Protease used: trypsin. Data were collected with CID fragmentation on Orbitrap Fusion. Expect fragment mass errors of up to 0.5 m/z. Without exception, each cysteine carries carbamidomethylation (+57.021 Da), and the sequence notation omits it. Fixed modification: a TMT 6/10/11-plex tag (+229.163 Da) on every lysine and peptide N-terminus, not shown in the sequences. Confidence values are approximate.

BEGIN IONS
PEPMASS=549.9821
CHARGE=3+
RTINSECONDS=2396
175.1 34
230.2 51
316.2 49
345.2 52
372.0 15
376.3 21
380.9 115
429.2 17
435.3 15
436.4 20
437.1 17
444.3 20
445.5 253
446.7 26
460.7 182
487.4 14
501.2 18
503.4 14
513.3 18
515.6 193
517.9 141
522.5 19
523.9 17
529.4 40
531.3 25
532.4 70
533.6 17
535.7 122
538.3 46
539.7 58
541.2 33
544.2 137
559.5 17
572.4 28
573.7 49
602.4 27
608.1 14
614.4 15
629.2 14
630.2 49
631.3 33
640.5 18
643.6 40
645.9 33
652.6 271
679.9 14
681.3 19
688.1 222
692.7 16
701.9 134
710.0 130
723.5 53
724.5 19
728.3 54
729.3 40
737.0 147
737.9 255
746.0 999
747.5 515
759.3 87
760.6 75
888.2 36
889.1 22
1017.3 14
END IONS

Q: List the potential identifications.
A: DVSVEEEKVR [0.99]

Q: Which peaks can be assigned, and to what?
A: y9++ (652.6) | y5++ (445.5) | b8++ (688.1) | parent-H2O+++ (544.2) | b5 (759.3) | y4 (760.6) | b1 (345.2) | b4 (630.2) | y1 (175.1) | b3 (531.3)

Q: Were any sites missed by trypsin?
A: Cleavage did not occur after K8; the total is 1.

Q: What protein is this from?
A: Cytochrome b-245 chaperone 1 (CYBC1, Q9BQA9), residues 109 to 118.

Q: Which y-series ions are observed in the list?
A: y1, y4, y5 and y9.